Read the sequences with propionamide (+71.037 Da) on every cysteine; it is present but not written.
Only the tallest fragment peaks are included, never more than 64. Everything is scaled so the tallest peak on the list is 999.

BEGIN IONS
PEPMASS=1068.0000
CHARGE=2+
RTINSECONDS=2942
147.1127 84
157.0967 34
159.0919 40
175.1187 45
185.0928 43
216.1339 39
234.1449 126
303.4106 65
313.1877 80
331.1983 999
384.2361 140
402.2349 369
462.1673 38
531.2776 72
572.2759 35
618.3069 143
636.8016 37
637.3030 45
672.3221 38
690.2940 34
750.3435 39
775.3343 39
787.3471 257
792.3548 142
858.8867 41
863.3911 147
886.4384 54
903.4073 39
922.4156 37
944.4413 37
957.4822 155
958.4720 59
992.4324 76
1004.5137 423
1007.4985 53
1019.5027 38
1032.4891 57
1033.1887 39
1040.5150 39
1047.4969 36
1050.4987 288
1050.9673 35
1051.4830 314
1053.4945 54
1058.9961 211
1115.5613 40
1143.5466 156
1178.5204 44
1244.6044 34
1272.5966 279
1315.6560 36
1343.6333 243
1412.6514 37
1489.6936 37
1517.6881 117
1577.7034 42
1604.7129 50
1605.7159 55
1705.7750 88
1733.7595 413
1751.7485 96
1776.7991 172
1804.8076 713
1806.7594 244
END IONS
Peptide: AGVRPSSSGSAWEACSEAPSK
Match confidence: very strong
Competing matches: none found
Chemical formula: C88H139N27O33S
Precursor error: +4.9 ppm
Source protein: General transcription factor 3C polypeptide 1 (GTF3C1, Q12789)
Residues: 839-859
Observed mass: 2133.985 Da
Peak assignments: 147.1127 = y1, 234.1449 = y2, 331.1983 = y3, 402.2349 = y4, 531.2776 = y5, 618.3069 = y6, 792.3548 = y7, 863.3911 = y8, 992.4324 = y9, 1178.5204 = y10, 1751.7485 = y17, 1032.4891 = y20(2+), 384.2361 = b4, 886.4384 = b10, 957.4822 = b11, 1143.5466 = b12, 572.2759 = b12(2+), 1272.5966 = b13, 636.8016 = b13(2+), 1343.6333 = b14, 672.3221 = b14(2+), 1517.6881 = b15, 1604.7129 = b16, 1733.7595 = b17, 1804.8076 = b18, 216.1339 = y2-H2O, 313.1877 = y3-H2O, 775.3343 = y7-NH3, 750.3435 = b15-H2O(2+), 1115.5613 = a12, 1244.6044 = a13, 1489.6936 = a15, 1776.7991 = a18, 1058.9961 = parent-H2O(2+), 157.0967 = internal GV, 185.0928 = internal PS, 462.1673 = internal EACS, 159.0919 = imm W, 637.3030 = b13(2+) iso1, 1605.7159 = b16 iso1

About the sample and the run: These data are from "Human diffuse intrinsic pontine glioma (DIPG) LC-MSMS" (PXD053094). Sample from Homo sapiens. Sample details: material: anti-Flag immunoprecipitate from whole-cell lysate; extract: Flag affinity pull-down, SDS-PAGE gel bands. Peptides were produced with trypsin as the protease. Fragmentation was carried out by HCD, with Q Exactive HF as the instrument.